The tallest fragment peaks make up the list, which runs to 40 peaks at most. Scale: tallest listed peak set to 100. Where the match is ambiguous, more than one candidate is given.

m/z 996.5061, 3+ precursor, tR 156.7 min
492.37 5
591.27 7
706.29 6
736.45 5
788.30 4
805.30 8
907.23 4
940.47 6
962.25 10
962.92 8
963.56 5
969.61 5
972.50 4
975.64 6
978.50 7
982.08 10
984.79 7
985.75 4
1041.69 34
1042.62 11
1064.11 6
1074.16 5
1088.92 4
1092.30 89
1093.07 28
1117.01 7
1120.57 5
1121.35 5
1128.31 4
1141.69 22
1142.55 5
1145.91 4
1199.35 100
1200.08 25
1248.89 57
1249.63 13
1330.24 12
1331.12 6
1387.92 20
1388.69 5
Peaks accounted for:
y9 1120.57
y12(2+) 736.45
y16(2+) 962.25
y18(2+) 1041.69
y19(2+) 1092.30
y20(2+) 1141.69
y21(2+) 1199.35
y22(2+) 1248.89
y23(2+) 1330.24
y24(2+) 1387.92
b5 591.27
b6 706.29
b7 805.30
y17-18(2+) 982.08
b7-17 788.30
Best hit: VNDYVDVTTGPLLESTYHLFQFTVTK
How sure: very likely
Modifications: none; Calculated monoisotopic mass: 2986.4964 Da; Mass error: +0.0 ppm; Cleavages seen: 10 of 25; From protein: TGS domain-containing protein (A0A8W8KTS4); Taxon: Magallana gigas; Order taken from the database: V1-N2, T9-G10, P11-E14, S15-Y17, H18-K26

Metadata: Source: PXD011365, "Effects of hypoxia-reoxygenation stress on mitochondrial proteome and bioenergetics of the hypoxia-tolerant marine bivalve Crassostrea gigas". Species of origin: Magallana gigas. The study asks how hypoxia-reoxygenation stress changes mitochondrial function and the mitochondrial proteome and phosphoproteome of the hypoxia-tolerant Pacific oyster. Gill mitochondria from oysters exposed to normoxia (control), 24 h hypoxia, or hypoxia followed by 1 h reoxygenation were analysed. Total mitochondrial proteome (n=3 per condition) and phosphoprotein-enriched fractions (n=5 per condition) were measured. Protease for the digest: trypsin. How were the ions fragmented? By CID. Fragment m/z values are accurate only to about 0.5.